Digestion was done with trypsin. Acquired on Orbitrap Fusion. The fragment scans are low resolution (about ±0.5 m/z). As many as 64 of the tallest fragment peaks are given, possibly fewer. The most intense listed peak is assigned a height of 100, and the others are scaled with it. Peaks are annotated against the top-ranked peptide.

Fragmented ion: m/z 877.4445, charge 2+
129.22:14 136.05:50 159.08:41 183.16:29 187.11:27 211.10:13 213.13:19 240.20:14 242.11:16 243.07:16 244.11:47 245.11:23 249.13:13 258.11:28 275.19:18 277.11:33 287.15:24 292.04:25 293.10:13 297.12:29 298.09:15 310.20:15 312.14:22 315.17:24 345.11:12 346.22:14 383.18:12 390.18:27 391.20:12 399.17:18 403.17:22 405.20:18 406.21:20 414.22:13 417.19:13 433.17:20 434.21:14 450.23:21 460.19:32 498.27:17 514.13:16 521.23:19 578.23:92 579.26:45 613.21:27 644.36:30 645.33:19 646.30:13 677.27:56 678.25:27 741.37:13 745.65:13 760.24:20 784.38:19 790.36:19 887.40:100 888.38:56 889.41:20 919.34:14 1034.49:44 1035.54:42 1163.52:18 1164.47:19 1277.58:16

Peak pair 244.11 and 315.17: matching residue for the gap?
The distance between the peaks is 71.06, which fits the residue mass of alanine (A), 71.04.

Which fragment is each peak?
[(275.19, "y2 +QK"), (390.18, "y3 +D"), (521.23, "y4 +M"), (578.23, "y5 +G"), (677.27, "y6 +V"), (790.36, "y7 +I"), (887.40, "y8 +P"), (1034.49, "y9 +F"), (1163.52, "y10 +E"), (784.38, "y14^2"), (187.11, "b2 +SV"), (244.11, "b3 +G"), (315.17, "b4 +A"), (258.11, "y2-17"), (297.12, "b4-18"), (460.19, "b5-18"), (159.08, "a2"), (287.15, "a4"), (450.23, "a5"), (136.05, "immonium Y"), (579.26, "y5 iso1"), (678.25, "y6 iso1"), (888.38, "y8 iso1")]

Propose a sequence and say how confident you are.
  SVGAYLEFPIVGMDQK, very strong

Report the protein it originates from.
Leucine--tRNA ligase (leuS, Q114V5), residues 228 to 243.

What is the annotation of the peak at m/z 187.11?
The peak at m/z 187.11 is the ion b2, which here means the first 2 residues (SV), charge 1+.